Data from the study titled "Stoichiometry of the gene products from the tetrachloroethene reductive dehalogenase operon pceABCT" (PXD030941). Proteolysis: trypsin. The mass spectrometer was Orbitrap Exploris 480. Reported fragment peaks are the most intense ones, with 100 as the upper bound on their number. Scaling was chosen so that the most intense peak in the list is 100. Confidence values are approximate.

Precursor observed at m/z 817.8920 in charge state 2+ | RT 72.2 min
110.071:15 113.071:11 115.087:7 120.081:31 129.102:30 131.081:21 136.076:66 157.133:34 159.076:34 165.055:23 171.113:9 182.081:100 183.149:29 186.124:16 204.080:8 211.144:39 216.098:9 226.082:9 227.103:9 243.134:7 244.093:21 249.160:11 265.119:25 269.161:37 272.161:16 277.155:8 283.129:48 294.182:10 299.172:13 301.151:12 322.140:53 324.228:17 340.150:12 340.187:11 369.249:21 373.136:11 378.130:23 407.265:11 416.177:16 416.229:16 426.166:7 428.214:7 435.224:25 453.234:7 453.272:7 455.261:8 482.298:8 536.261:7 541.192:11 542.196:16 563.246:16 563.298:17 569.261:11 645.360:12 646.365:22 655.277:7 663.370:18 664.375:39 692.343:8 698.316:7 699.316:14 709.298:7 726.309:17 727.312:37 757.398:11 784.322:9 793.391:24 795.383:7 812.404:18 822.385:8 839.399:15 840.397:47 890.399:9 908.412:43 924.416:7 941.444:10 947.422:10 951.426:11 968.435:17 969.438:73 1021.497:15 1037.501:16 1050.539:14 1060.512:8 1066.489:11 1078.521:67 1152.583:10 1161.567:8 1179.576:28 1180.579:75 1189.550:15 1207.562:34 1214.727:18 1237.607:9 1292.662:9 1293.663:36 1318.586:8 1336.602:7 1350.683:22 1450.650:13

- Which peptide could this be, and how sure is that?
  {"ALNEEGIDTEFFHL": "99%"}

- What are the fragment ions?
  269.161 -> y2 | 416.229 -> y3 | 563.298 -> y4 | 692.343 -> y5 | 793.391 -> y6 | 908.412 -> y7 | 1021.497 -> y8 | 1078.521 -> y9 | 1207.562 -> y10 | 1336.602 -> y11 | 1450.650 -> y12 | 299.172 -> b3 | 428.214 -> b4 | 890.399 -> y7-H2O | 1060.512 -> y9-H2O | 1189.550 -> y10-H2O | 1318.586 -> y11-H2O | 157.133 -> a2 | 373.136 -> int NEE | 110.071 -> Imm-H | 120.081 -> Imm-F

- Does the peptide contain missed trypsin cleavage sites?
  Missed sites: 0.